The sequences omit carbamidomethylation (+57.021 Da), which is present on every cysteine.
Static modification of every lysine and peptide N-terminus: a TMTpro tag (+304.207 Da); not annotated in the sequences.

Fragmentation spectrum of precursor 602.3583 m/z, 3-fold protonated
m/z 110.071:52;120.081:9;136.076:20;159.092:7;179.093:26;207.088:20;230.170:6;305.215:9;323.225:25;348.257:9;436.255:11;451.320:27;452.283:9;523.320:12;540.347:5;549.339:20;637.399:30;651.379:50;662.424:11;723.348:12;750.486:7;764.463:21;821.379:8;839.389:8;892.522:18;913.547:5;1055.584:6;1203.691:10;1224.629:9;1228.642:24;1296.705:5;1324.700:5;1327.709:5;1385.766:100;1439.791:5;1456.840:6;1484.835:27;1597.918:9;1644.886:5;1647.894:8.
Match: FAQLQYLWK
Confidence: 99%
PTMs: only the fixed ones | Precursor mass error: -0.1 ppm | Cleavages seen: 8 of 8 | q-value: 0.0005 | Protein match: Solute carrier family 66 member 3 (Slc66a3, G3V6N5) | Position in protein: 130-138 | Precursor neutral mass: 1804.053 Da | Residues whose order the peaks leave open: none
Fragment assignments: immonium F (120.081), immonium Y (136.076), immonium W (159.092), tag ion (305.215), y1 (451.320), b1 (452.283), b2 (523.320), y2 (637.399), b3 (651.379), y3 (750.486), b4 (764.463), b5 (892.522), y4 (913.547), b6 (1055.584)

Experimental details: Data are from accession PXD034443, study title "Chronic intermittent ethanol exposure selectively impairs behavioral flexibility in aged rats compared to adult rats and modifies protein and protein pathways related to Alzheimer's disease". Species sampled: Rattus norvegicus. The sample: material: hippocampus; time: aged (70 weeks old at start); tmt mix: ethanol gavage and water gavage rats; fraction: 2. Proteolysis: trypsin. MS used: Q Exactive HF.